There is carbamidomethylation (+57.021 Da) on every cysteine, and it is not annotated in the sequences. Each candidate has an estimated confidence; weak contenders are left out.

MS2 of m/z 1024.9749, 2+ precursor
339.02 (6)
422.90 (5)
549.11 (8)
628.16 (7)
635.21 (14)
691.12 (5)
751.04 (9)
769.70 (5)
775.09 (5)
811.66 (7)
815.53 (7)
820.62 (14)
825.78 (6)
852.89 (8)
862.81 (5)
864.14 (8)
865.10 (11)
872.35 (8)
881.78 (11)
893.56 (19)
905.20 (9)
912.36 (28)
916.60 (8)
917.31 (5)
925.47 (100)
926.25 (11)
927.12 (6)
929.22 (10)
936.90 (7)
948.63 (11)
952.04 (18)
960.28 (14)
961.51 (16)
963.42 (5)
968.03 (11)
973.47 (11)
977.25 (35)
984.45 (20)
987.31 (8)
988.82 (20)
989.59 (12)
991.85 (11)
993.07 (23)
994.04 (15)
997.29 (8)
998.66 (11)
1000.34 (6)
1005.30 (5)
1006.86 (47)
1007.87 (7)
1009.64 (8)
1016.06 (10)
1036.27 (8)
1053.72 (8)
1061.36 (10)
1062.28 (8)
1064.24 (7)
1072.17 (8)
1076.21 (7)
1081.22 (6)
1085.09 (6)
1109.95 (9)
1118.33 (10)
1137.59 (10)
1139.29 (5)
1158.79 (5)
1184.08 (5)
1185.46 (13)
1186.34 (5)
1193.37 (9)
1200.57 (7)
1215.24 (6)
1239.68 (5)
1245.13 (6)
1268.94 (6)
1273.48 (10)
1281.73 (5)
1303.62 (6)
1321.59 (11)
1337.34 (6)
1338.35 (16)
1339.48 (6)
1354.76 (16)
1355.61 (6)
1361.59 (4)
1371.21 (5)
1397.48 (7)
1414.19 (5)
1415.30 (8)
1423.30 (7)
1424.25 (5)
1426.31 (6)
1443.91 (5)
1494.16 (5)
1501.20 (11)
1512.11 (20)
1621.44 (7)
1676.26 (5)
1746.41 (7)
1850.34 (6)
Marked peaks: 635.21 y5; 864.14 y7; 977.25 y8; 1337.34 y12; 820.62 y15 2+; 925.47 y17 2+; 973.47 b10; 1072.17 b11; 1185.46 b12; 960.28 y8-NH3; 1621.44 y15-H2O; 1397.48 b14-NH3; 1016.06 p-H2O 2+; 1186.34 b12 13C
Proposed peptide: AQPIQSSGGM(ox)VLNDSPM(ox)ER
P(correct): 99%
Lower-ranked matches: -
Modified residues: oxidation on M10 and oxidation on M17
Formula: C82H137N25O32S2
Theoretical neutral mass: 2047.9303 Da
Precursor error: +2.4 ppm
Bond coverage: 7 of 18
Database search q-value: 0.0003
Protein match: Uncharacterized protein (KP509_01G125600, A0A8T2VQF1)
Location: 174-192
Species: Ceratopteris richardii
Order not shown by the fragments: A1-Q2, P3-I4, Q5-S7, G8-M10, N13-D14, S15-R19

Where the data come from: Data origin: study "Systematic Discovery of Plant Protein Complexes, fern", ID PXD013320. The specimen is from Ceratopteris richardii. Conditions of this sample: run type: fraction series; material: frond extract; extract: native extract, size exclusion chromatography. The enzyme used for digestion was trypsin. Acquisition was done on Orbitrap Fusion. The fragment scans are low resolution (about ±0.5 m/z).